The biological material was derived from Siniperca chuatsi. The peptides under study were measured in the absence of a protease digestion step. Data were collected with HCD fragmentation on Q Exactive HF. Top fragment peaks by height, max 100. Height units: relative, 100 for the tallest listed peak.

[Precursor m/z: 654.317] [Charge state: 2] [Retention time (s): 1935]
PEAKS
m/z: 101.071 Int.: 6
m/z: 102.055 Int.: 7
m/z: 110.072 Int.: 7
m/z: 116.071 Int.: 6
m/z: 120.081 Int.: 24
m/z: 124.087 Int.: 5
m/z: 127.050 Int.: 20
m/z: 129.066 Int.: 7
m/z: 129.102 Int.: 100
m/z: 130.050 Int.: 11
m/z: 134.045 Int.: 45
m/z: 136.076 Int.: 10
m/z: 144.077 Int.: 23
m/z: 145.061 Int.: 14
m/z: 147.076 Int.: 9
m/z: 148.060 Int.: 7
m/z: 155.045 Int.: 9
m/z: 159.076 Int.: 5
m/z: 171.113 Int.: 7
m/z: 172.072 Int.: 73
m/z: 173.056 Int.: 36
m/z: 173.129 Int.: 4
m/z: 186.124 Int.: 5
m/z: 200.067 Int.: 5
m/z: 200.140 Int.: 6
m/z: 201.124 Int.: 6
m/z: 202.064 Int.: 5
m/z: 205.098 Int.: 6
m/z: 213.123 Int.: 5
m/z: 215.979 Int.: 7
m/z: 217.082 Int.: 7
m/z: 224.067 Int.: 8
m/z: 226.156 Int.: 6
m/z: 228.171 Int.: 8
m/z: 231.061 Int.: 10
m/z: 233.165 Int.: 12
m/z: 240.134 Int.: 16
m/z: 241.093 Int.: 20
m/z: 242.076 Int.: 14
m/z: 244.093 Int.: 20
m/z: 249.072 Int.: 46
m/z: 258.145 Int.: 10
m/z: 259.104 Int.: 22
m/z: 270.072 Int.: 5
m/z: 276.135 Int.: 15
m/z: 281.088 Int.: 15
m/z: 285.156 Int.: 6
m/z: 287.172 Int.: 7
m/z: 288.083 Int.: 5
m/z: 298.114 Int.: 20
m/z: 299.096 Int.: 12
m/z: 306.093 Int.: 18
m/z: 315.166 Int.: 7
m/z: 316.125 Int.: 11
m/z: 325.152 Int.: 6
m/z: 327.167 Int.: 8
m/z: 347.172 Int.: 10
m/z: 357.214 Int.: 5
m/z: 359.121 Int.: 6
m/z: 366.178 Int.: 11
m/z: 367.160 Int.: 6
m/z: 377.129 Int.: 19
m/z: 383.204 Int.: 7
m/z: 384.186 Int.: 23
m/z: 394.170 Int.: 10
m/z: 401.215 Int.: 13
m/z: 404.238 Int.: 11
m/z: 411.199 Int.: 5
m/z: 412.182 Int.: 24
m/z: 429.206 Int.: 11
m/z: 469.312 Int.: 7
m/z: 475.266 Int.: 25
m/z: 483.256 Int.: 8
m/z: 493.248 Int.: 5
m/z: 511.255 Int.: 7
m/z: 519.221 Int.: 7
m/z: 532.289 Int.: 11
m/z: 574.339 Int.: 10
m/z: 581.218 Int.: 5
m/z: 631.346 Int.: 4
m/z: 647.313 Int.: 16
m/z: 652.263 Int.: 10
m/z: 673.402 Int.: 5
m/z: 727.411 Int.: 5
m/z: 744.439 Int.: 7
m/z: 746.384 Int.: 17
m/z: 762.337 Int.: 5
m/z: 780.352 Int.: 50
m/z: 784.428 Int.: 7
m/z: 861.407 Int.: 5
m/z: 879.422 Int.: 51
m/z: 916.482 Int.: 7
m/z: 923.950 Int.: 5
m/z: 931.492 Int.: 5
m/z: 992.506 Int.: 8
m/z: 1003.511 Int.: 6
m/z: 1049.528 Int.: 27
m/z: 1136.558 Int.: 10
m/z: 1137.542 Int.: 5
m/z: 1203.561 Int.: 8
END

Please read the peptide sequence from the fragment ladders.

Precursor at m/z 654.317 and 2+, hence neutral mass 1306.619 Da.

Series: y; read from: C-terminus; start: water plus a proton (19.018):
y1 134.045: +115.027 = D
y2 249.072: +115.027 = D
y3 306.093: +57.021 = G
y4 377.129: +71.036 = A
y6 581.218: +204.089 = possibly F + G (order not shown)
y7 652.263: +71.045 = A
y8 780.352: +128.089 = K
y9 879.422: +99.070 = V
y10 992.506: +113.084 = L/I
y11 1049.528: +57.022 = G
y12 1136.558: +87.030 = S
MH+ - last y ion: 171.07 = possibly G + N (order not shown)

In the b series, reading runs from the N-terminus and begins at a proton (1.007):
b2 172.072: +171.065 = possibly G + N (order not shown)
b3 259.104: +87.032 = S
b4 316.125: +57.021 = G
b5 429.206: +113.081 = L/I
b? 727.411: +298.205 = unidentified residues
b? 784.428: +57.017 = G
b? 931.492: +147.064 = F

Partial sequence: <gap 171.065>SGLVKAGFAGDD. Any L could be I.

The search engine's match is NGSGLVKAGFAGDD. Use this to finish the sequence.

Gap 171.065 -> NG (171.064)
The whole peptide comes to 1306.615 Da, against 1306.619 measured.

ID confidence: very strong
Peak labels: y1 = 134.045, y2 = 249.072, y3 = 306.093, y4 = 377.129, y6 = 581.218, y7 = 652.263, y8 = 780.352, y9 = 879.422, y10 = 992.506, y11 = 1049.528, y12 = 1136.558, b2 = 172.072, b3 = 259.104, b4 = 316.125, b5 = 429.206, b8 = 727.411, b9 = 784.428, b10 = 931.492, y2-18 = 231.061, y3-18 = 288.083, y4-18 = 359.121, y8-18 = 762.337, y9-18 = 861.407, b2-17 = 155.045, b3-18 = 241.093, b3-17 = 242.076, b4-18 = 298.114, b4-17 = 299.096, b5-18 = 411.199, b5-17 = 412.182, b6-17 = 511.255, a2 = 144.077, a5 = 401.215, AG-28 internal = 101.071, GS-18 internal = 127.050, AG internal = 129.066, GS internal = 145.061, GL internal = 171.113, GD internal = 173.056, KA internal = 200.140, GF internal = 205.098, VK internal = 228.171, SGL-18 internal = 240.134, AGD internal = 244.093, SGL internal = 258.145, AGF internal = 276.135, GSGL internal = 315.166, AGFA internal = 347.172, SGLV internal = 357.214, immonium F = 120.081